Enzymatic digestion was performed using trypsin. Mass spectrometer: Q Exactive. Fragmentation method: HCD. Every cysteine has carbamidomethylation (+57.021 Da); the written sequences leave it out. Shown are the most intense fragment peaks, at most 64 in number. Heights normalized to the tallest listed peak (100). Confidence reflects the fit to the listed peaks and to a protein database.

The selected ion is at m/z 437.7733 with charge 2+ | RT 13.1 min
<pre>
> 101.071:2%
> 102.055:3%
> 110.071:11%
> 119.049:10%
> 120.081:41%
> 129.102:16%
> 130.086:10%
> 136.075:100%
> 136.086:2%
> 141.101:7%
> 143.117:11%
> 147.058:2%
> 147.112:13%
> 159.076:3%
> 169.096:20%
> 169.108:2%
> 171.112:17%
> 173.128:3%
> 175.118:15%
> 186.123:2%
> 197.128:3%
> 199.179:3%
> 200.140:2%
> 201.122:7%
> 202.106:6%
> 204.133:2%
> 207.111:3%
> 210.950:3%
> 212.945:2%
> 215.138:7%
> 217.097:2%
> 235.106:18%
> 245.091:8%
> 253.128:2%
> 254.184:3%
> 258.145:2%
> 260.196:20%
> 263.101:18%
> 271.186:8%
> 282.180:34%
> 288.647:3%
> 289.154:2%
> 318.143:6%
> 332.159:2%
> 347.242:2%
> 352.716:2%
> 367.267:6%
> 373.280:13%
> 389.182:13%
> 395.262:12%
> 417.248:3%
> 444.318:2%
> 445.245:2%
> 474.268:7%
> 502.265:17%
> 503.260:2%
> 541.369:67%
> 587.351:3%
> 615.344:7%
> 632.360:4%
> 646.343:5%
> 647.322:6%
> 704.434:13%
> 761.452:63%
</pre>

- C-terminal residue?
  That is lysine (K).

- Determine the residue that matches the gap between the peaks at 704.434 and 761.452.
  For a gap of 57.018, the match is glycine (G), with residue mass 57.021.

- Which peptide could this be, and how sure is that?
  - IGYPAILK, 99%

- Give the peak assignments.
    147.112 y1
  260.196 y2
  373.280 y3
  444.318 y4
  541.369 y5
  271.186 y5++
  704.434 y6
  352.716 y6++
  761.452 y7
  171.112 b2
  502.265 b5
  615.344 b6
  129.102 y1-H2O
  130.086 y1-NH3
  143.117 a2
  474.268 a5
  587.351 a6
  141.101 internal-PA-CO
  169.096 internal-PA
  282.180 internal-PAI
  318.143 internal-GYP
  332.159 internal-YPA
  389.182 internal-GYPA
  395.262 internal-PAIL
  445.245 internal-YPAI
  136.075 imm Y